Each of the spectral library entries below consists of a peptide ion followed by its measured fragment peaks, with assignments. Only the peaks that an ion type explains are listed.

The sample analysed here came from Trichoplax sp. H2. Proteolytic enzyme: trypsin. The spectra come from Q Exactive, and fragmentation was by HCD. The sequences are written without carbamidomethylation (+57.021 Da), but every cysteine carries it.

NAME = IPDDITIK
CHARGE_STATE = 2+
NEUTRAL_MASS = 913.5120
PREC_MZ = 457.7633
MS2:
70.066,341 "imm. P" | 74.060,18 "imm. T" | 84.081,95 "imm. K-NH3" | 86.097,999 "imm. L/I" | 88.040,16 "imm. D"
129.102,110 "y1-H2O" | 130.086,64 "y1-NH3" | 147.113,118 "y1" | 185.091,16 "int PD-CO" | 211.144,13 "b2"
213.086,17 "int PD" | 229.118,51 "int DI" | 260.198,19 "y2" | 328.115,20 "int PDD" | 361.243,19 "y3"
392.215,10 "y7-H2O++" | 401.221,363 "y7++" | 441.201,22 "b4" | 474.330,14 "y4" | 542.247,22 "int PDDIT"
589.359,21 "y5" | 704.375,42 "y6" | 801.432,46 "y7"
Reliability: secure, 99%